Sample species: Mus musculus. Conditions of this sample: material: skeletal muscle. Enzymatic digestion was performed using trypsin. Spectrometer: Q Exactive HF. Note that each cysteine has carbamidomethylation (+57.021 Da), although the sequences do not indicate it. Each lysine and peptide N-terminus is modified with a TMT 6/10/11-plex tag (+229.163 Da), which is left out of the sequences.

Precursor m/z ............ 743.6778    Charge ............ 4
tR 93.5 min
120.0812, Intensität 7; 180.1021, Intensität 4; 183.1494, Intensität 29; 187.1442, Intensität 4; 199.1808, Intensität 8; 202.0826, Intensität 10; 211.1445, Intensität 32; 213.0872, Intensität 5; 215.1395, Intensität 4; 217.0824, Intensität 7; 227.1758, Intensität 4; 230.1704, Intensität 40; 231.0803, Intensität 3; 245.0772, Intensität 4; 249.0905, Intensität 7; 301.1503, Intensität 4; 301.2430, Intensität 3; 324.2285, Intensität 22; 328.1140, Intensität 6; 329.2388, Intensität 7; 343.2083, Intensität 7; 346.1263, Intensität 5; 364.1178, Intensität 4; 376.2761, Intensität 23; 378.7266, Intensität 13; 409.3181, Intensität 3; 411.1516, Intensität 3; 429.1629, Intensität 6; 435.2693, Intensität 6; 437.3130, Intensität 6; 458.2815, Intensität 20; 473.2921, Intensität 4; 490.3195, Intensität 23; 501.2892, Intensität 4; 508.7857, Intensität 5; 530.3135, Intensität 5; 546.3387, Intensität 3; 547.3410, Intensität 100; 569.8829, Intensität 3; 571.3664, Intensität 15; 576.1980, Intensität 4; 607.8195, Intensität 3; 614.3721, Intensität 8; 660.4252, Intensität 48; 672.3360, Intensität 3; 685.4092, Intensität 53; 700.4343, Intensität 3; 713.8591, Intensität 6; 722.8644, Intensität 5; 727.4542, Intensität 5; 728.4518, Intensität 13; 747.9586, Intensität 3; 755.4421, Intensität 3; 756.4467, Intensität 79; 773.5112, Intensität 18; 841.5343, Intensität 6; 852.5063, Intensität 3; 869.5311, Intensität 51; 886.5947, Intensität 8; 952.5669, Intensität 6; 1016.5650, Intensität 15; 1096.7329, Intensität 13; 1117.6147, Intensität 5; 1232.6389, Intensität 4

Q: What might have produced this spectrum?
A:
#1 VELNALM(ox)TDETISNVPILILGNK (confident, 99%)

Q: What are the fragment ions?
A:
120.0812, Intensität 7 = unknown; 180.1021, Intensität 4 = unknown; 183.1494, Intensität 29 = PI-CO internal; 187.1442, Intensität 4 = TI-CO internal; 199.1808, Intensität 8 = IL-CO internal; 202.0826, Intensität 10 = SN internal; 211.1445, Intensität 32 = PI internal; 213.0872, Intensität 5 = unknown; 215.1395, Intensität 4 = TI internal; 217.0824, Intensität 7 = TD internal; 227.1758, Intensität 4 = IL internal; 230.1704, Intensität 40 = intact tag; 231.0803, Intensität 3 = M(ox)T-H2O internal; 245.0772, Intensität 4 = DE internal; 249.0905, Intensität 7 = M(ox)T internal; 301.1503, Intensität 4 = SNV internal; 301.2430, Intensität 3 = a1; 324.2285, Intensität 22 = PIL internal; 328.1140, Intensität 6 = TDE-H2O internal; 329.2388, Intensität 7 = b1; 343.2083, Intensität 7 = unknown; 346.1263, Intensität 5 = TDE internal; 364.1178, Intensität 4 = M(ox)TD internal; 376.2761, Intensität 23 = y1; 378.7266, Intensität 13 = unknown; 409.3181, Intensität 3 = unknown; 411.1516, Intensität 3 = unknown; 429.1629, Intensität 6 = unknown; 435.2693, Intensität 6 = unknown; 437.3130, Intensität 6 = PILI internal; 458.2815, Intensität 20 = b2; 473.2921, Intensität 4 = y2-NH3; 490.3195, Intensität 23 = y2; 501.2892, Intensität 4 = unknown; 508.7857, Intensität 5 = unknown; 530.3135, Intensität 5 = y3-NH3; 546.3387, Intensität 3 = unknown; 547.3410, Intensität 100 = y3; 569.8829, Intensität 3 = unknown; 571.3664, Intensität 15 = b3; 576.1980, Intensität 4 = unknown; 607.8195, Intensität 3 = unknown; 614.3721, Intensität 8 = unknown; 660.4252, Intensität 48 = y4; 672.3360, Intensität 3 = unknown; 685.4092, Intensität 53 = b4; 700.4343, Intensität 3 = unknown; 713.8591, Intensität 6 = unknown; 722.8644, Intensität 5 = unknown; 727.4542, Intensität 5 = unknown; 728.4518, Intensität 13 = a5; 747.9586, Intensität 3 = unknown; 755.4421, Intensität 3 = unknown; 756.4467, Intensität 79 = b5; 773.5112, Intensität 18 = y5; 841.5343, Intensität 6 = a6; 852.5063, Intensität 3 = b6-NH3; 869.5311, Intensität 51 = b6; 886.5947, Intensität 8 = y6; 952.5669, Intensität 6 = b7-CH4SO; 1016.5650, Intensität 15 = b7; 1096.7329, Intensität 13 = y8; 1117.6147, Intensität 5 = b8; 1232.6389, Intensität 4 = b9
Another precursor seems to contribute: AAELIANSLATAGDGLIELR (3+, m/z 743.09): b3 501.29, b4 614.37, y6 700.43, b5 727.45